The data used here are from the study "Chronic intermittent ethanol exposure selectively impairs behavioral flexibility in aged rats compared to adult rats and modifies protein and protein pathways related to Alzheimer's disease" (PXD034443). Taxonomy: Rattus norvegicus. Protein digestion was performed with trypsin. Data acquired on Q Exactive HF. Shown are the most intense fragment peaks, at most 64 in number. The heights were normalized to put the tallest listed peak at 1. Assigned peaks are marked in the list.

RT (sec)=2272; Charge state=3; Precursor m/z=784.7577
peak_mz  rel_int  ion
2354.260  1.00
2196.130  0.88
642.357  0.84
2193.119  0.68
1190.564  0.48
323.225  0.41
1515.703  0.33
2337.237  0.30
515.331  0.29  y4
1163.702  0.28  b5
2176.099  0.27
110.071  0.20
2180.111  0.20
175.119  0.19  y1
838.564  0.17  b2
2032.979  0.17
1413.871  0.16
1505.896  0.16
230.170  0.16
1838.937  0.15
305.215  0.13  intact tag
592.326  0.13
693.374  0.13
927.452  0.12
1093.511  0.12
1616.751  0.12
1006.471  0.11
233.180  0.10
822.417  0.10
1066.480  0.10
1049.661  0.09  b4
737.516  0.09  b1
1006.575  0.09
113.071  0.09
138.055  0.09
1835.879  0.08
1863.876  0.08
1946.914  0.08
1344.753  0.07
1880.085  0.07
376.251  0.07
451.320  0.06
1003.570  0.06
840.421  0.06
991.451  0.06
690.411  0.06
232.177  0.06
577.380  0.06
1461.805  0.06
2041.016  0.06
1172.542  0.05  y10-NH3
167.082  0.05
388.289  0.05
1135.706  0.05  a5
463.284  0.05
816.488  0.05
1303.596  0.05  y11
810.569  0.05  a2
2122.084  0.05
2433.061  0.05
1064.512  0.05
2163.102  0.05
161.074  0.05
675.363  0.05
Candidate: [TMTpro]-K[TMTpro]TPNNPSC[Carbamidomethyl]NTDLINR (high)
Modifications: a TMTpro tag on the N-terminus, a TMTpro tag on K1 and carbamidomethylation on C8
Formula: C86[13C]14H168N26[15N]4O32S
Monoisotopic mass: 2351.2513 Da
Precursor error: -0.0 ppm
From protein: Voltage-dependent calcium channel subunit alpha-2/delta-1 (Cacna2d1, P54290)
Location: 678-692
Species: Rattus norvegicus
Observed mass: 2351.251 Da